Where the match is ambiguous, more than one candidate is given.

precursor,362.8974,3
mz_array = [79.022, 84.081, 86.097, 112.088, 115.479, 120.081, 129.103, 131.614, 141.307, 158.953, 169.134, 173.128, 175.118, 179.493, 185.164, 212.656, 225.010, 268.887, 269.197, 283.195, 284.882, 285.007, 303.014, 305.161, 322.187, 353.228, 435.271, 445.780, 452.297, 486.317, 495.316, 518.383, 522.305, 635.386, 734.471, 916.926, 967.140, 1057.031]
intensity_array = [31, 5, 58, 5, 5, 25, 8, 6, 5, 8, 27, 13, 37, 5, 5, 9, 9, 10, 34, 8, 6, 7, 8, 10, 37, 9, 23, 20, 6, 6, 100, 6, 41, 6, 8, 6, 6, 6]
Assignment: PVRVLSLFR (secure, 99%)
PTMs: none | Formula: C51H87N15O11 | Calculated mass: 1085.6709 Da | Error: -0.5 ppm | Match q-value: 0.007 | Organism: Mus musculus | Neutral mass: 1085.670 Da | Termini: one end was not made by the enzyme | Order not fixed by the main ion series: none
Interpreted peaks: 86.097 imm. L/I, 112.088 imm. R-NH3, 120.081 imm. F, 169.134 a2, 175.118 y1, 283.195 b5++, 305.161 y2-NH3, 322.187 y2, 353.228 b3, 435.271 y3, 445.780 y7++, 452.297 b4, 486.317 y8-H2O++, 495.316 y8++, 522.305 y4, 635.386 y5

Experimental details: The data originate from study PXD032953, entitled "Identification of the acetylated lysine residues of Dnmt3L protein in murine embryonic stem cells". Taxonomy: Mus musculus. Experimental condition: strain: embryonic stem cells; material: FLAG immunoprecipitate, gel band near 50 kDa; extract: anti-FLAG immunoprecipitation, in-gel trypsin/LysC digest. The protein sample was treated with trypsin for digestion. The data come from Q Exactive.